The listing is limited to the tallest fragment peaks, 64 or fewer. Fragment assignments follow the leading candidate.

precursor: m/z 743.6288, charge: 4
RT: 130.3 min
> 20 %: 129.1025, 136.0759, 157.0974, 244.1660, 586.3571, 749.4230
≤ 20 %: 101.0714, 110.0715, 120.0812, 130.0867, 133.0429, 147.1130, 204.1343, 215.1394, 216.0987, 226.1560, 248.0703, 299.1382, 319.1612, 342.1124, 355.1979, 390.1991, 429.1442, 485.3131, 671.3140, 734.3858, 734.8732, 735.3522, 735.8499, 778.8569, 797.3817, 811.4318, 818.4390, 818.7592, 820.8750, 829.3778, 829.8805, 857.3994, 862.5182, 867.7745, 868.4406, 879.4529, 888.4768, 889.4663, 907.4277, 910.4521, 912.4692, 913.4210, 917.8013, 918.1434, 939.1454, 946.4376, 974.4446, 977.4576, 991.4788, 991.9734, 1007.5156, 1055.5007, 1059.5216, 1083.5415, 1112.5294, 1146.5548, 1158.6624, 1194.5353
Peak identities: 147.1130 y1 | 244.1660 y2 | 485.3131 y4 | 586.3571 y5 | 749.4230 y6 | 862.5182 y7 | 1158.6624 y10 | 811.4318 y14 2+ | 818.4390 y21 3+ | 939.1454 y24 3+ | 157.0974 b2 | 907.4277 b16 2+ | 991.4788 b18 2+ | 1055.5007 b19 2+ | 130.0867 y1-NH3 | 226.1560 y2-H2O | 355.1979 y3-NH3 | 868.4406 b8-NH3 | 129.1025 a2 | 215.1394 int(TL) | 216.0987 int(SQ) | 101.0714 Imm-Q | 110.0715 Imm-H | 136.0759 Imm-Y | 991.9734 b18 2+ isotope
Peptide call: GVSQM(+15.99)PLRYGMNPHQTPAQLYTLQPK
Confidence: 50%
Other possibilities: GVSQMPLRYGM(+15.99)NPHQTPAQLYTLQPK (prob. 40%)
Too few site-determining ions to place the modification firmly.
Observed mass: 2970.486 Da

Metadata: Sample organism: Homo sapiens. Sample conditions: method: Q Exactive, LC-MS/MS. Protein cleavage by trypsin. Fragmentation was done with HCD.